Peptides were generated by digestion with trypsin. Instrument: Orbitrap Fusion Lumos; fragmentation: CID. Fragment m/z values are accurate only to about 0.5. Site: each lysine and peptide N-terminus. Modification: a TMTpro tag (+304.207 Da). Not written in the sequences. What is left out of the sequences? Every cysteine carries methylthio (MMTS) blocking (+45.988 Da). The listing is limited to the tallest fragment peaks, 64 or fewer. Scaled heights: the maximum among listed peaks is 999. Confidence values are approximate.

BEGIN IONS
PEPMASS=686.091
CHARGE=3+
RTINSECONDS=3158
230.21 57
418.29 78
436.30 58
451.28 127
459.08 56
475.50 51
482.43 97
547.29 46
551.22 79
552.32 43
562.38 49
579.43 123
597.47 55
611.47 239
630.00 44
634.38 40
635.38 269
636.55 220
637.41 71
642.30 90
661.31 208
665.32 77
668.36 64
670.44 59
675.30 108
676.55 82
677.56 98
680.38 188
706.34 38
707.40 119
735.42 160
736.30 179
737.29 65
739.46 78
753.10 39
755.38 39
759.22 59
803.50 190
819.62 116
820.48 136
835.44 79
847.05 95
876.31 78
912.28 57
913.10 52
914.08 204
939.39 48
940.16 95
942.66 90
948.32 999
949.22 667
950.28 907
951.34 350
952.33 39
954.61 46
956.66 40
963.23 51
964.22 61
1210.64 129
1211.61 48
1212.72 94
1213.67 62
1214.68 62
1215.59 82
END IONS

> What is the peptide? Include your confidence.
LEELKQQQK
Confidence: firm
Other possibilities: none

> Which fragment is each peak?
y1: 451.28
b2: 547.29
y2-17: 562.38
y2: 579.43
b5^2: 611.47
y5^2: 634.38
b6^2: 675.30
b3: 676.55
parent-18^3: 680.38
y3: 707.40
b7^2: 739.46
y7^2: 755.38
b8^2: 803.50
y8^2: 820.48
y4: 835.44

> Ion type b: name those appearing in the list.
b2, b3, b5, b6, b7 and b8.

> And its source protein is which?
Guanine nucleotide-binding protein-like 3 (GNL3, Q9BVP2), residues 71 to 79.